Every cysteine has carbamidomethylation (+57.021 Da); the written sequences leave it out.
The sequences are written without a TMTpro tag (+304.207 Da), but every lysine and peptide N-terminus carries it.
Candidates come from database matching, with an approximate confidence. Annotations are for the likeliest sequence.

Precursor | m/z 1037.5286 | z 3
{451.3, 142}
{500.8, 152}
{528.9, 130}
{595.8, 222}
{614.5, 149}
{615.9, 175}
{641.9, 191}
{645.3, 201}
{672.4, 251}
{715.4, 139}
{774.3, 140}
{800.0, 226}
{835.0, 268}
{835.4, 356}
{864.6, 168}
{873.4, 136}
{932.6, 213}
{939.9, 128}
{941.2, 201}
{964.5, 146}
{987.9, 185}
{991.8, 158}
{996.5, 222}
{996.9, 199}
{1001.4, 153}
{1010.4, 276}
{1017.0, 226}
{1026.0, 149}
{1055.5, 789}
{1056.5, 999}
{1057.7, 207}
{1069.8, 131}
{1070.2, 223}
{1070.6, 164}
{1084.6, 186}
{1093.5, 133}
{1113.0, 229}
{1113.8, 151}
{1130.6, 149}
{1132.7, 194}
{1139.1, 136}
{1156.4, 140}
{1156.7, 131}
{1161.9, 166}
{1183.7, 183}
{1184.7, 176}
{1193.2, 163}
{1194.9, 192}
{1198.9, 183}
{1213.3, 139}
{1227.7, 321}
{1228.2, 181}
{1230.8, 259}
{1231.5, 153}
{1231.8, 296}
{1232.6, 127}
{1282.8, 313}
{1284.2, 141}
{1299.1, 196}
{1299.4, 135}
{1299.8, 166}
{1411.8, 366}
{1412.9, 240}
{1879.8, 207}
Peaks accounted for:
451.3 → y1
528.9 → y6++
614.5 → y2
672.4 → b3
715.4 → y3
835.4 → b12++
964.5 → y14++ or b15++
1056.5 → y6
1070.6 → y16++
1084.6 → b7
1183.7 → b8
1198.9 → b19++
1282.8 → b9
1411.8 → b10
1412.9 → b10 isotope
Ranking: {"GFYPSDIVVEWASNGQPEN[+0.9840]TYK": "fair, 80%", "GFYPSDIVVEWASNGQ[+0.9840]PENTYK": "speculative, 5%", "GFYPSDIVVEWASN[+0.9840]GQPENTYK": "speculative, 5%"}

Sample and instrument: Taxon: Macaca mulatta. Recorded for this sample: run type: fraction series; material: seminal fluid; mixed conditions: pre-THC, moderate THC, heavy THC and post-discontinuation samples plus pooled reference. Enzyme: trypsin. Note that the instrument was Orbitrap Fusion. Fragment tolerance: 0.5 m/z.